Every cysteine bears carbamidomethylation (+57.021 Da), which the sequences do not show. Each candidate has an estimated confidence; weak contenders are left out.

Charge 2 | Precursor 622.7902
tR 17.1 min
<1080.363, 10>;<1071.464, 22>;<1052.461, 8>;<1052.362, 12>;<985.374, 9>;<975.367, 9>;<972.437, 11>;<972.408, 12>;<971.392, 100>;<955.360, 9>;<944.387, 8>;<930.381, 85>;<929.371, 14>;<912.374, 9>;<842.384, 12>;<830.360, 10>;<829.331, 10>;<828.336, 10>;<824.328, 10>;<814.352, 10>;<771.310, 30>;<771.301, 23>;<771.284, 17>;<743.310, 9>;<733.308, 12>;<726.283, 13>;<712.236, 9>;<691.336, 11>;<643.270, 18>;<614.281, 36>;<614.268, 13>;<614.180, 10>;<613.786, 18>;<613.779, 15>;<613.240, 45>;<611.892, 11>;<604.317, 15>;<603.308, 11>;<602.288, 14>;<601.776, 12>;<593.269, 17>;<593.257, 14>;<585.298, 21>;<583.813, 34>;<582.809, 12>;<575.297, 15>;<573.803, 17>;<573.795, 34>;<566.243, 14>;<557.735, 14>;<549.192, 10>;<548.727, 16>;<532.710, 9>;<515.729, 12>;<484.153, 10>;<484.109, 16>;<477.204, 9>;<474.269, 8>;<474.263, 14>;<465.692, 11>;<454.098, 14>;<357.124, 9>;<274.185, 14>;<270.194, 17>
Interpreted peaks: 274.185 -> y2 +VR, 474.269 -> y4 +AE, 603.308 -> y5 +E, 975.367 -> y7 +Y[Phospho]E, 566.243 -> y8^2 +R, 270.194 -> b2 +LR, 771.310 -> b5 +Y[Phospho]EE, 971.392 -> b7 +AE, 585.298 -> y5-H2O, 557.735 -> y8-NH3^2, 824.328 -> b6-H2O, 1052.461 -> b8-H2O, 743.310 -> a5, 573.795 -> prec-H3PO4^2, 613.779 -> prec-H2O^2, 614.268 -> prec-NH3^2
Putative peptide: LRY[Phospho]EEAEVR
Chance of being right: 0.98
Close rivals: none close
Modifications: phosphorylation on Y3
Precursor error: +4.8 ppm
Matched intensity: 30%
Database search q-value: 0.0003
Protein's organism: Homo sapiens

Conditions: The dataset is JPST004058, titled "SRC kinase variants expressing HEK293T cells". Sample: Homo sapiens. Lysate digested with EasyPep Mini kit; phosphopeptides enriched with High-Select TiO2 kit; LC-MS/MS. Recorded for this sample: strain: HEK293T; material: cell lysate; extract: TiO2 phosphopeptide enrichment. Digestion protease: trypsin.